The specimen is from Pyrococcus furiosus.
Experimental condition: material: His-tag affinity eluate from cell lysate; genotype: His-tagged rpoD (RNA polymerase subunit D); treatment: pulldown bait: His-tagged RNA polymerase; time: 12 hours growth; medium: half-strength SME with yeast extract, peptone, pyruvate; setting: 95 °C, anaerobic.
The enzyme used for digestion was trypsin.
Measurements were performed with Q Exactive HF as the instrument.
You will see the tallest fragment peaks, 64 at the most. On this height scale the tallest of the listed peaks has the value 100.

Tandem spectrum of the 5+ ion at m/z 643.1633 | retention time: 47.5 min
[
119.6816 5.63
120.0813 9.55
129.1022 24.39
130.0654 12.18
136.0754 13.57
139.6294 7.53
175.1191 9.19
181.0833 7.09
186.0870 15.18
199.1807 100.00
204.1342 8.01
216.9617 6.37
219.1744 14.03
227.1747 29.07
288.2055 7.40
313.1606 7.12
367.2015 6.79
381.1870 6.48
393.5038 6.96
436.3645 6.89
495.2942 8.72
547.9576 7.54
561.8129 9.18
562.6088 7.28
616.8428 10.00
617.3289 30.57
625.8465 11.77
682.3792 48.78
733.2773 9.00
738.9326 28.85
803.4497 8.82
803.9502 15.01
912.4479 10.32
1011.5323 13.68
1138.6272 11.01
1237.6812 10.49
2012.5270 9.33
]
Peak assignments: 204.1342 (y2+), 367.2015 (y3+), 495.2942 (y4+), 561.8129 (y10++), 625.8465 (y11++), 682.3792 (y12++), 738.9326 (y13++), 803.4497 (y14++), 227.1747 (b2+), 1138.6272 (b10+), 1237.6812 (b11+), 803.9502 (b15++), 129.1022 (y1-H2O+), 616.8428 (y11-H2O++), 617.3289 (y11-NH3++), 199.1807 (a2+), 186.0870 (internal-AN), 136.0754 (imm Y)
Proposed peptides:
1) LIGYDIHLNVVLANAELLQDGEVVKKYGK (confidence 90%)
Modified residues: none
Monoisotopic mass: 3210.7652 Da
Protein: Putative snRNP Sm-like protein (PF1542, Q8U0P4)
Species: Pyrococcus furiosus
Observed mass: 3210.780 Da